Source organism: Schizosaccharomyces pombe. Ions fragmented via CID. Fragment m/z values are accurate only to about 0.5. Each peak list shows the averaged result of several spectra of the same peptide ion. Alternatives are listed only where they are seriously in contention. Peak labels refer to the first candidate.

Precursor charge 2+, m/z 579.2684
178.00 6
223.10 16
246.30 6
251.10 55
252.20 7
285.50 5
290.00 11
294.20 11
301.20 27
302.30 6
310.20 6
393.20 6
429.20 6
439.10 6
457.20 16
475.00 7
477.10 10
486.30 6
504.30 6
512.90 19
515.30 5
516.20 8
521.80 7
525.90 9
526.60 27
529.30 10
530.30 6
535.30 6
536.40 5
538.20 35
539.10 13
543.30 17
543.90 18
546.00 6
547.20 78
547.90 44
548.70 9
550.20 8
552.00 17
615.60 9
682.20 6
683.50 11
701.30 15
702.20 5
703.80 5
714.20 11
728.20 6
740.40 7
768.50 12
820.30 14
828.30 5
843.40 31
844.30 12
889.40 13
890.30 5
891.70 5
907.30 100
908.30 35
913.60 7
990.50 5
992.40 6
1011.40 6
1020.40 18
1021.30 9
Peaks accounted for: y3 (457.20), y6 (820.30), y7 (907.30), y8 (1020.40), b2 (251.10), b6 (701.30), b8 (1011.40), y7-18 (889.40), a2 (223.10), y7 13C (908.30), y8 13C (1021.30)
Peptide candidates:
#1 HLSTFDM[Oxidation]YK | 99%
Mods: oxidation on M7 | Elemental formula: C52H76N12O16S | Matched intensity: 32% | Bond coverage: 5 of 8 | Protein: V-type proton ATPase subunit H (vma13, O14265) | Residues: 327-335 | Species: Schizosaccharomyces pombe